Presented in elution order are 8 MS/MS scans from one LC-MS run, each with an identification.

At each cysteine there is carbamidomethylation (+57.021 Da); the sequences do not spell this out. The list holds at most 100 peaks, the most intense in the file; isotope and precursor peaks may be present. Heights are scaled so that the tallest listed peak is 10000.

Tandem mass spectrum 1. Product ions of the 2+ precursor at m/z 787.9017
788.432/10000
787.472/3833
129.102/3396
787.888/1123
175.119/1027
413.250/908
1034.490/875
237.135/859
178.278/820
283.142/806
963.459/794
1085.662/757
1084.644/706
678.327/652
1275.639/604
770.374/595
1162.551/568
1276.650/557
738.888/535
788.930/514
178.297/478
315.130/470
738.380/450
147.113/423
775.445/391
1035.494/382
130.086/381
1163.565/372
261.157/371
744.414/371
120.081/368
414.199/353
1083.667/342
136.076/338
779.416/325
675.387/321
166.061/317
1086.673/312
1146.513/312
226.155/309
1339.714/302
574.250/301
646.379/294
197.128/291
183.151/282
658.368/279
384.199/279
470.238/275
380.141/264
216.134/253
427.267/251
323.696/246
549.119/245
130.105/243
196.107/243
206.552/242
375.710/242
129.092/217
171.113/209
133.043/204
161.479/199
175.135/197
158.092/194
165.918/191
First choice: NGKLQAGIDLCETR - 90%
Share of listed intensity explained: 18%
Protein match: Isoaspartyl peptidase/L-asparaginase (Asrgl1, Q8C0M9)
Peak annotations: Imm-C(cam) (133.043), y1-NH3 (158.092), y1 (175.119), b3-NH3 (283.142), b4 (413.250), int GKLQ (427.267), y5 (678.327), y8 (963.459), y9 (1034.490), y9 isotope (1035.494), y10 (1162.551), y11 (1275.639), y11 isotope (1276.650)

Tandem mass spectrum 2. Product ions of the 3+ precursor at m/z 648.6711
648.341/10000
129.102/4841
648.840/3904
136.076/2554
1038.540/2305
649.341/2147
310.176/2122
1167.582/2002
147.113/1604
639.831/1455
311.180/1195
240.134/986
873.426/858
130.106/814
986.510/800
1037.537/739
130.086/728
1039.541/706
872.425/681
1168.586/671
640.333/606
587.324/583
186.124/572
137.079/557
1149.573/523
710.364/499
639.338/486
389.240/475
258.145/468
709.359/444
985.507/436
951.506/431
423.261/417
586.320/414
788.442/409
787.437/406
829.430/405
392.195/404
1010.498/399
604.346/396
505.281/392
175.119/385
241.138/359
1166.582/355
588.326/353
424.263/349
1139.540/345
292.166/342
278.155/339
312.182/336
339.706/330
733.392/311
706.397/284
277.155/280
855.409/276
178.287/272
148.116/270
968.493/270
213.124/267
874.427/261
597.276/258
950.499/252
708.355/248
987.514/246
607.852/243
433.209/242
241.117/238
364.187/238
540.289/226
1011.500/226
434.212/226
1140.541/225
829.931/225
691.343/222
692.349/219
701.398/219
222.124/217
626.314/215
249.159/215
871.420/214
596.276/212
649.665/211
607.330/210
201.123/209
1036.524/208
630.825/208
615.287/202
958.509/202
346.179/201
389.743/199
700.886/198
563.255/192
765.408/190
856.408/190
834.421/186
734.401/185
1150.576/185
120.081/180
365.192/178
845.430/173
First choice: NVHKQVVEGGYEVLNMK - 99%
Share of listed intensity explained: 26%
Protein match: L-lactate dehydrogenase C chain (Ldhc, P00342)
Peak annotations: y1-H2O (129.102), y1-NH3 (130.086), y1-H2O isotope (130.106), Imm-Y (136.076), Imm-Y isotope (137.079), y1 (147.113), y1 isotope (148.116), a2 (186.124), y2 (278.155), y3 (392.195), y4 (505.281), y5-NH3 (587.324), y5-NH3 isotope (588.326), y5 (604.346), b5 (607.330), b6 (706.397), y6 (733.392), y6 isotope (734.401), b7-NH3 (788.442), y9 (1010.498), y9 isotope (1011.500), y10 (1139.540), y10 isotope (1140.541)

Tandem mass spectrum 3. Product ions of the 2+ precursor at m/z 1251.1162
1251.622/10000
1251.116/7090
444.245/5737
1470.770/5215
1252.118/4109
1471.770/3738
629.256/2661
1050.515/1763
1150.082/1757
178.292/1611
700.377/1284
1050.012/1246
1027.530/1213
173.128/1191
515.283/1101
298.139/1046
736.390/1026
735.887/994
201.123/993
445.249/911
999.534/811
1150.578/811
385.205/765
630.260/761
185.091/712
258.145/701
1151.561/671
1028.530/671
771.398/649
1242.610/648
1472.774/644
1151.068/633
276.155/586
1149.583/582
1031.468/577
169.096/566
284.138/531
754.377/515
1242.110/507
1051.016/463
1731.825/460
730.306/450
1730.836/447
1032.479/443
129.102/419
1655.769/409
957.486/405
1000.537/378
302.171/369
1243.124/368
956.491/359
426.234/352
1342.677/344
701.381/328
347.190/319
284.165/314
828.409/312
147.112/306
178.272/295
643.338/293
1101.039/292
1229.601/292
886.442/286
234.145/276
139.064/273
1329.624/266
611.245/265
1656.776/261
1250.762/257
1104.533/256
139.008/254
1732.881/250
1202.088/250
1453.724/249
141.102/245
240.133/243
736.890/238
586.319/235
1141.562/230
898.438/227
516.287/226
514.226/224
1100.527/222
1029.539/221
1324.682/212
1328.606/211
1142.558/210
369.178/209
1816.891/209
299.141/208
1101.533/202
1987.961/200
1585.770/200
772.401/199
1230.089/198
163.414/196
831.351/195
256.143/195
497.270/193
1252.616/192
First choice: TVTTPWTEDPRLFADQGAAPAEK - 99%
Share of listed intensity explained: 78%
Protein match: Scm polycomb group protein like 2 (Scml2, B1AVB3)
Peak annotations: y1-H2O (129.102), int AP-CO (141.102), y1 (147.112), int AP (169.096), a2 (173.128), b2 (201.123), int AAP (240.133), int PW-CO (256.143), y2-H2O (258.145), y2 (276.155), int PW (284.138), int PAE (298.139), int PAE isotope (299.141), b3 (302.171), y3 (347.190), int APAE (369.178), b4-H2O (385.205), y4-H2O (426.234), y4 (444.245), y4 isotope (445.249), y5-H2O (497.270), int PWTE (514.226), y5 (515.283), y5 isotope (516.287), y6 (586.319), int PWTED (629.256), int PWTED isotope (630.260), y7 (643.338), int PRLFAD (700.377), int PRLFAD isotope (701.381), y14++ (735.887), y14++ isotope (736.390), y14++ 2nd isotope (736.890), y8-NH3 (754.377), y8 (771.398), y8 isotope (772.401), b8-H2O (898.438), b9 (1031.468), b9 isotope (1032.479), y19++ (1050.012), y19++ isotope (1050.515), y19++ 2nd isotope (1051.016), y20++ (1100.527), y20++ isotope (1101.039), y20++ 2nd isotope (1101.533), y11 (1104.533), precursor-H2O++ (1242.110), precursor-H2O++ isotope (1242.610), precursor++ (1251.116), precursor++ isotope (1251.622), precursor++ 2nd isotope (1252.118), precursor++ 3rd isotope (1252.616), y14 (1470.770), y14 isotope (1471.770), y14 2nd isotope (1472.774), b15 (1730.836), b15 isotope (1731.825)

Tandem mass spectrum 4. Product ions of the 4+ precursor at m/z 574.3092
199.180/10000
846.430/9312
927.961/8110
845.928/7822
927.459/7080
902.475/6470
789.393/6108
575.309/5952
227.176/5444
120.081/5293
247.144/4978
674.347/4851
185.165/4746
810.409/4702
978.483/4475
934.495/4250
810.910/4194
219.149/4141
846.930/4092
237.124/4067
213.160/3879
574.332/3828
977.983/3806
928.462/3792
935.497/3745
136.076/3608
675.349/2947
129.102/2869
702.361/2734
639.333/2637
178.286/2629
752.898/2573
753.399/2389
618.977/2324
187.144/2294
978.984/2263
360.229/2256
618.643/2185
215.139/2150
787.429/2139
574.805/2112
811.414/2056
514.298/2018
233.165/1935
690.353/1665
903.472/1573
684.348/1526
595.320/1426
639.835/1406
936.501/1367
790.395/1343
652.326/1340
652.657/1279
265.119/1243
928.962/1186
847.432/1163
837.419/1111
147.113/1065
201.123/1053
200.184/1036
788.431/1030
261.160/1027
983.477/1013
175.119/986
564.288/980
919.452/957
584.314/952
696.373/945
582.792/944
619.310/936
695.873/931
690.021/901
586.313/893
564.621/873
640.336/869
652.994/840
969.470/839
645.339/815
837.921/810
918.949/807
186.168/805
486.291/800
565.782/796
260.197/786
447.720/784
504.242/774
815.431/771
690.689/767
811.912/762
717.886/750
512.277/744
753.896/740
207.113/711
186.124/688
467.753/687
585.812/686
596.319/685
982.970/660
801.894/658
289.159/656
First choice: LLLTYADNILRNPSDEKYR - 99%
Share of listed intensity explained: 52%
Protein match: Peptide-N(4)-(N-acetyl-beta-glucosaminyl)asparagine amidase (Ngly1, Q9JI78)
Peak annotations: Imm-Y (136.076), y1 (175.119), a2 (199.180), a2 isotope (200.184), b2 (227.176), y4-H2O++ (289.159), y7++ (447.720), y14+++ (564.288), y14+++ isotope (564.621), y9++ (582.792), y4 (595.320), y4 isotope (596.319), y15+++ (618.643), y15+++ isotope (618.977), y15+++ 2nd isotope (619.310), y10++ (639.333), y10++ isotope (639.835), y10++ 2nd isotope (640.336), y16+++ (652.326), y16+++ isotope (652.657), y16+++ 2nd isotope (652.994), y17+++ (690.021), y17+++ isotope (690.353), y17+++ 2nd isotope (690.689), y11++ (695.873), y11++ isotope (696.373), y12++ (752.898), y12++ isotope (753.399), y12++ 2nd isotope (753.896), y13-NH3++ (801.894), y13++ (810.409), y13++ isotope (810.910), y13++ 2nd isotope (811.414), y13++ 3rd isotope (811.912), y14-NH3++ (837.419), y14-NH3++ isotope (837.921), y14++ (845.928), y14++ isotope (846.430), y14++ 2nd isotope (846.930), y14++ 3rd isotope (847.432), y15-NH3++ (918.949), y15-NH3++ isotope (919.452), y15++ (927.459), y15++ isotope (927.961), y15++ 2nd isotope (928.462), y15++ 3rd isotope (928.962), y16-NH3++ (969.470), y16++ (977.983), y16++ isotope (978.483), y16++ 2nd isotope (978.984)

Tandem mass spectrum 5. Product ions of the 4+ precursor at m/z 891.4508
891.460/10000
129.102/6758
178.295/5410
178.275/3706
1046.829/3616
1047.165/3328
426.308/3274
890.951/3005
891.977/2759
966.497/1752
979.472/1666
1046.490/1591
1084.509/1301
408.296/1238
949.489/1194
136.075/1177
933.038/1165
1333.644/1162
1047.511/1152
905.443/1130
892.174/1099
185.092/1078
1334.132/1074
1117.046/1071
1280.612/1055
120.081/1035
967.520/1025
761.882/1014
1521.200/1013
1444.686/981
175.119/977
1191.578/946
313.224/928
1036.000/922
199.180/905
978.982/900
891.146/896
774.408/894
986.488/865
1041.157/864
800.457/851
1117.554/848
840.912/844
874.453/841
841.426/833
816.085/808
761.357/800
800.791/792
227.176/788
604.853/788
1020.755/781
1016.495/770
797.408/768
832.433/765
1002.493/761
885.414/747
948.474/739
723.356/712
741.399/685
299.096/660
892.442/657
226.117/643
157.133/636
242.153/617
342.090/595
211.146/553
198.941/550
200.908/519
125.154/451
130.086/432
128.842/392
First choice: ALKLPSTGEGTQFYLFEHVDNAQQFKQFYR - 90%
Share of listed intensity explained: 26%
Protein match: Heme oxygenase 2 (Hmox2, O70252)
Peak annotations: Imm-F (120.081), Imm-Y (136.075), a2 (157.133), y1 (175.119), b3 (313.224), b4-H2O (408.296), b4 (426.308), y5 (741.399), y13++ (840.912), y14++ (905.443), y15++ (978.982), y26+++ (1046.490), y26+++ isotope (1046.829), y26+++ 2nd isotope (1047.165), y17++ (1117.046), y17++ isotope (1117.554), y21++ (1333.644), y11 (1444.686)

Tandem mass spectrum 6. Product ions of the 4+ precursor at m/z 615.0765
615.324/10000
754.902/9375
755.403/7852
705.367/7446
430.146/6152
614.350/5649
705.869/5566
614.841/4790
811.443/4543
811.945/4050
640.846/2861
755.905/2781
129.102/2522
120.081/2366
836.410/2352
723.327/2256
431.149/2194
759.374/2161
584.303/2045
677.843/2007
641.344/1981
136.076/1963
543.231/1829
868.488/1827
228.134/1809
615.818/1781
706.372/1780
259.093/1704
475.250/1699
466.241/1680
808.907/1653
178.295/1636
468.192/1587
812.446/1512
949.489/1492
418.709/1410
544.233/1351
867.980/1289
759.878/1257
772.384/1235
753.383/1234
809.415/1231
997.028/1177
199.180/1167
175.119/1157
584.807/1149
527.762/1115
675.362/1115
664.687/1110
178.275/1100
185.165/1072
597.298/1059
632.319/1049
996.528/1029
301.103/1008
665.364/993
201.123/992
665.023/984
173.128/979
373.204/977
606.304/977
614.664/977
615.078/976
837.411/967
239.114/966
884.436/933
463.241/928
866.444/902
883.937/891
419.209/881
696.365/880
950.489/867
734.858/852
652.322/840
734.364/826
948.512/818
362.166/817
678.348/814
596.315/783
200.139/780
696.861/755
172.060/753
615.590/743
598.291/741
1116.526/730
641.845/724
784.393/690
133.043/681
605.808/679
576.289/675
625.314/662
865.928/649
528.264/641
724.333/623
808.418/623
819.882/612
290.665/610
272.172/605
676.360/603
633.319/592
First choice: THNLPCLLVELLEHSPWSRR - 99%
Share of listed intensity explained: 49%
Protein match: Zinc finger MYND domain-containing protein 10 (Zmynd10, Q99ML0)
Peak annotations: Imm-C(cam) (133.043), y1 (175.119), b2 (239.114), b6++ (362.166), b7++ (418.709), b7++ isotope (419.209), y7++ (463.241), b4 (466.241), b8++ (475.250), y8++ (527.762), y8++ isotope (528.264), y9++ (584.303), y9++ isotope (584.807), precursor++++ (615.078), y10++ (640.846), y10++ isotope (641.344), y10++ 2nd isotope (641.845), y16+++ (664.687), y16+++ isotope (665.023), y11-H2O++ (696.365), y11-H2O++ isotope (696.861), y11++ (705.367), y11++ isotope (705.869), y11++ 2nd isotope (706.372), b6 (723.327), b6 isotope (724.333), y12++ (754.902), y12++ isotope (755.403), y12++ 2nd isotope (755.905), a7 (808.418), y13++ (811.443), y13++ isotope (811.945), y13++ 2nd isotope (812.446), b7 (836.410), b7 isotope (837.411), y14++ (867.980), y14++ isotope (868.488), b8 (949.489), b8 isotope (950.489), y16++ (996.528), y16++ isotope (997.028)

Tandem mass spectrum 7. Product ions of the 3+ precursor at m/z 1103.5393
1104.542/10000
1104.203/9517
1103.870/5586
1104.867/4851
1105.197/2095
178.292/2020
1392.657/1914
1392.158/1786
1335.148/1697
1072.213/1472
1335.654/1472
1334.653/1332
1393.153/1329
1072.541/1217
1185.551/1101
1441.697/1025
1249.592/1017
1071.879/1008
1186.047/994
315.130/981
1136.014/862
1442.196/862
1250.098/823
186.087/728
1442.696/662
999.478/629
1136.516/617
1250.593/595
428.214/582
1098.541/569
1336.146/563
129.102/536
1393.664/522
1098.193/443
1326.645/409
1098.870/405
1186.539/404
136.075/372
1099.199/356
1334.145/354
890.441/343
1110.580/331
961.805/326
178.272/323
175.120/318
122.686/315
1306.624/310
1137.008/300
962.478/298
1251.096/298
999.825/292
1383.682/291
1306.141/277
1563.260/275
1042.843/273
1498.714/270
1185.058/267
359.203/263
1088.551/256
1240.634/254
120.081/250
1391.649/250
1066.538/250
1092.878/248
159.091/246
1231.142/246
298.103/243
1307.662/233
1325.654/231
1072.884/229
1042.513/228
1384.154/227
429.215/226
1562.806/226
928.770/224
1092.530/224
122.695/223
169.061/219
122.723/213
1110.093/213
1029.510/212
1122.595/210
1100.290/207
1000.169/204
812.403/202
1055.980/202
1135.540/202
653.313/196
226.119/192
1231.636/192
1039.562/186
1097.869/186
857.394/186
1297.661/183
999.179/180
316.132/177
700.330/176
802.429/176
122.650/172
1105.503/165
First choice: GQELVDGLKVCLQAALRAWSGCNEYMPSR - 90%
Share of listed intensity explained: 8%
Protein match: Piwi-like protein 1 (Piwil1, Q9JMB7)
Peak annotations: Imm-Y (136.075), Imm-W (159.091), b2-NH3 (169.061), y1 (175.120), b2 (186.087), b3-NH3 (298.103), b3 (315.130), b3 isotope (316.132), y3 (359.203), b4 (428.214), b4 isotope (429.215), y5 (653.313), b8 (812.403), b10 (1039.562), precursor-NH3+++ (1097.869), y20++ (1185.058), y23-NH3++ (1325.654), y23++ (1334.145), y24++ (1391.649)

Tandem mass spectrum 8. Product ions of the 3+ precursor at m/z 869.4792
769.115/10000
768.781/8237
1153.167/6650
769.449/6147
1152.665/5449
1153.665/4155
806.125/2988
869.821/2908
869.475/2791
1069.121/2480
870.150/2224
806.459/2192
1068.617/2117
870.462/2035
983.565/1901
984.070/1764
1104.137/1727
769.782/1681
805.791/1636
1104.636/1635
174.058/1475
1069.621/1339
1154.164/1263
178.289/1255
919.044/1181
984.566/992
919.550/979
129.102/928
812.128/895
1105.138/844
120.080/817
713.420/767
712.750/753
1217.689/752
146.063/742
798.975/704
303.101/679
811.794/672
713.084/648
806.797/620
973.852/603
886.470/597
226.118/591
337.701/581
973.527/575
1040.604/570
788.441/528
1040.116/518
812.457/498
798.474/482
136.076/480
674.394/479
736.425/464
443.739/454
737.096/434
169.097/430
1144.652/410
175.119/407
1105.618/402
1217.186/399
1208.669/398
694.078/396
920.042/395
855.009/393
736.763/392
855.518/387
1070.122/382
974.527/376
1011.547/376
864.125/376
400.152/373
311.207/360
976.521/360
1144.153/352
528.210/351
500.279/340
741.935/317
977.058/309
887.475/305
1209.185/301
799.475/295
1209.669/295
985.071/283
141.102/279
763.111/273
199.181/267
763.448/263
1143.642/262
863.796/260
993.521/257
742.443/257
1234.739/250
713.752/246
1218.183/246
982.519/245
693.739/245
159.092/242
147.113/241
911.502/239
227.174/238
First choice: [Acetyl]-MEPAGLEQILKELLLPDTERIR - 99%
Share of listed intensity explained: 72%
Protein match: Importin-4 (Ipo4, Q8VI75)
Peak annotations: a1 (146.063), b1 (174.058), y1 (175.119), int PAG (226.118), b2 (303.101), y5++ (337.701), b3 (400.152), y7++ (443.739), y8++ (500.279), b5 (528.210), y5 (674.394), y19+++ (736.425), y19+++ isotope (736.763), y19+++ 2nd isotope (737.096), y12++ (741.935), y12++ isotope (742.443), y20+++ (768.781), y20+++ isotope (769.115), y20+++ 2nd isotope (769.449), y20+++ 3rd isotope (769.782), y13++ (798.474), y13++ isotope (798.975), y13++ 2nd isotope (799.475), y21+++ (811.794), y21+++ isotope (812.128), y21+++ 2nd isotope (812.457), y14++ (855.009), precursor+++ (869.475), y7 (886.470), y7 isotope (887.475), y15++ (919.044), y15++ isotope (919.550), y8-NH3 (982.519), y16++ (983.565), y16++ isotope (984.070), y16++ 2nd isotope (984.566), y16++ 3rd isotope (985.071), y17++ (1040.116), y18++ (1068.617), y18++ isotope (1069.121), y18++ 2nd isotope (1069.621), y18++ 3rd isotope (1070.122), y19++ (1104.137), y19++ isotope (1104.636), y19++ 2nd isotope (1105.138), y20++ (1152.665), y20++ isotope (1153.167), y20++ 2nd isotope (1153.665), y20++ 3rd isotope (1154.164), y21-NH3++ (1208.669), y21++ (1217.186), y21++ isotope (1217.689), y21++ 2nd isotope (1218.183)

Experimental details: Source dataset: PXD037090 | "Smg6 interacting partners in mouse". The sample under study is from Mus musculus. Adult mouse testis lysate in nondenaturing buffer; IP with anti-SMG6, anti-SMG7 or rabbit IgG on Dynabeads Protein G; washed; nanoLC (C18, 30 min gradient) Orbitrap MS with HCD data-dependent acquisition. Experimental condition: material: chromatoid body from testis; genotype: control (Smg6 floxed, Ngn3-Cre negative); extract: DDX4 immunoprecipitation (chromatoid body isolation). The enzyme used for digestion was trypsin. Mass spectrometer: LTQ Orbitrap Elite. Fragmentation method: HCD.